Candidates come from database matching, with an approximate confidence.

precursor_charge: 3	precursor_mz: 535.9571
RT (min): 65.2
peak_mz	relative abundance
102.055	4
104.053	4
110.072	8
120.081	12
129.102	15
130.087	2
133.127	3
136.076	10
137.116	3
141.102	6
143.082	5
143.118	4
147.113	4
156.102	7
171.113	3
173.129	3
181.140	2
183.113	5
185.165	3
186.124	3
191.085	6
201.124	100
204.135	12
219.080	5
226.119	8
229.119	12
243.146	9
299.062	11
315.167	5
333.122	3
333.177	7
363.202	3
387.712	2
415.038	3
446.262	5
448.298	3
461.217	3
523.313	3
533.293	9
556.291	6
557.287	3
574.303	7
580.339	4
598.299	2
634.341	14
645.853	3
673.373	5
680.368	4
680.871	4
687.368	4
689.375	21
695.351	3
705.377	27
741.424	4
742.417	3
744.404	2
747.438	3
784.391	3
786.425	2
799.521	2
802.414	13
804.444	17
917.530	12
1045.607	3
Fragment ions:
* 147.113 = y1
* 204.135 = y2
* 333.177 = y3
* 446.262 = y4
* 533.293 = y5
* 634.341 = y6
* 705.377 = y7
* 804.444 = y8
* 917.530 = y9
* 523.313 = y10 2+
* 580.339 = y11 2+
* 645.853 = y12 2+
* 689.375 = y13 2+
* 229.119 = b2
* 802.414 = b7
* 129.102 = y1-H2O
* 130.087 = y1-NH3
* 186.124 = y2-H2O
* 315.167 = y3-H2O
* 687.368 = y7-H2O
* 680.368 = y13-H2O 2+
* 201.124 = a2
* 143.118 = internal VA-CO
* 171.113 = internal VA
* 191.085 = internal SM-CO
* 219.080 = internal SM
* 243.146 = internal NK
* 333.122 = internal SMN
* 461.217 = internal SMNK
* 102.055 = imm. E
* 104.053 = imm. M
* 680.871 = y13-H2O 2+ isotope
Call: DISMNKLVATSLEGK (prob. 0.99)
Modifications: none
From protein: Dynein axonemal assembly factor 10 (DNAAF10, Q96MX6)
Position in protein: 221-235
Organism: Homo sapiens
Residues whose order the peaks leave open: D1-I2

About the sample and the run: Sample organism: Homo sapiens. Experimental condition: extract: whole proteome; method: triplex SILAC (light/medium/heavy), basic reversed-phase fractionation, Q Exactive; silac mix: light DMSO, medium lenalidomide 1 uM, heavy lenalidomide 10 uM; fraction: 10. The digest was prepared with trypsin. Fragmented by HCD.